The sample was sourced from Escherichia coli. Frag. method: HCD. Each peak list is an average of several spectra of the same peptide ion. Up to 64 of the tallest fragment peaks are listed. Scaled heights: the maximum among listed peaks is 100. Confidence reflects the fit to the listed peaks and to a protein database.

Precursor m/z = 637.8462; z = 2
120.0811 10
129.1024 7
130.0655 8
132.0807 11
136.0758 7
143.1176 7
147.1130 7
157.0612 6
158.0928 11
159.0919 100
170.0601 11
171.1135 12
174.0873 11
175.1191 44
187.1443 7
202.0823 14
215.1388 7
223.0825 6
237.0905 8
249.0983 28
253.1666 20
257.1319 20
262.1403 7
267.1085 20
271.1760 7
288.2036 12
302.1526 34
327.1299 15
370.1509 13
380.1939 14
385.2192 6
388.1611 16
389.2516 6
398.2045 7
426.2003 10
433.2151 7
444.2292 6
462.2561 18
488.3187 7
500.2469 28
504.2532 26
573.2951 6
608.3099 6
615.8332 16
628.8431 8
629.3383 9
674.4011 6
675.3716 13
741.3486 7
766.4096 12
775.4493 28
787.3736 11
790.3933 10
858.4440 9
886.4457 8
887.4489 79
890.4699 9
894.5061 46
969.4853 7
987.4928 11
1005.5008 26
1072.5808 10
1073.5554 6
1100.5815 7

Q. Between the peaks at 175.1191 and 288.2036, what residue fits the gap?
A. The gap comes to 113.0845. The residue that fits is leucine or isoleucine (L/I), residue mass 113.0841.

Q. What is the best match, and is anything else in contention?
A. LRDDTWVTLR
Conf.: confident, 99%

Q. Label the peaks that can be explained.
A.
158.0928: y1-NH3
159.0919: imm(W)
175.1191: y1
253.1666: b2-NH3
271.1760: y2-NH3
288.2036: y2
385.2192: b3
389.2516: y3
488.3187: y4
500.2469: b4
628.8431: parent-H2O(2+)
629.3383: parent-NH3(2+)
674.4011: y5
775.4493: y6
787.3736: b6
858.4440: a7
886.4457: b7
890.4699: y7
969.4853: b8-H2O
987.4928: b8
1005.5008: y8
1072.5808: a9
1100.5815: b9

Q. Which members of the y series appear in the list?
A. y1, y2, y3, y4, y5, y6, y7 and y8.

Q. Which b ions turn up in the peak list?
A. b3, b4, b6, b7, b8 and b9.

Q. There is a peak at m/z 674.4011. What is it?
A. m/z 674.4011 is y5: the last 5 residues (WVTLR), charge 1+.